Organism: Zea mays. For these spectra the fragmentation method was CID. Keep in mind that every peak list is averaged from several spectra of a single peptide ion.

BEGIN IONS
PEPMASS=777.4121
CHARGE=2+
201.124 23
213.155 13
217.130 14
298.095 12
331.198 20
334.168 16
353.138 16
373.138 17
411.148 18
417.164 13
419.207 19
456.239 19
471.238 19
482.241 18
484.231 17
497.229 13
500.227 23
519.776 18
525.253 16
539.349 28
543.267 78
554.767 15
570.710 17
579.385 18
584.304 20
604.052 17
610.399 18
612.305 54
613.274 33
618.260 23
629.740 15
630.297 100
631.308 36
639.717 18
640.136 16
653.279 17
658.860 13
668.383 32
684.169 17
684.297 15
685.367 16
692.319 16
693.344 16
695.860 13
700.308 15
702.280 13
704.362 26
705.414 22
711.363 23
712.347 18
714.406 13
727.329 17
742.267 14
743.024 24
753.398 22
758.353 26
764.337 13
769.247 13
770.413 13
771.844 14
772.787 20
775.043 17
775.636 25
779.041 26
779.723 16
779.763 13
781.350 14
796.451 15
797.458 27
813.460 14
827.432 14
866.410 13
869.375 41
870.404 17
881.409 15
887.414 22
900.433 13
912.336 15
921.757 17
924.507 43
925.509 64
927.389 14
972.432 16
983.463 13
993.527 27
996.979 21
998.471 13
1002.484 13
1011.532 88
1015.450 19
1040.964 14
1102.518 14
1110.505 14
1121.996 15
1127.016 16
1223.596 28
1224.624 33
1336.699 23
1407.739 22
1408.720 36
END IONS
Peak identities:
331.198: y3
543.267: y5
630.297: y6
758.353: y7
1015.450: y9
213.155: b2
539.349: b5
668.383: b6
796.451: b7
924.507: b8
1011.532: b9
1223.596: b11
1336.699: b12
1407.739: b13
525.253: y5-H2O
612.305: y6-H2O
613.274: y6-NH3
869.375: y8-NH3
1110.505: y10-H2O
993.527: b9-H2O
456.239: internal VNIE
631.308: y6 iso1
1408.720: b13 iso1
Leading candidate: VLVNIEQQSPDIAQ, probability 99%
Intensity explained: 37% | Order not shown by the fragments: V1-L2, V3-I5, P10-D11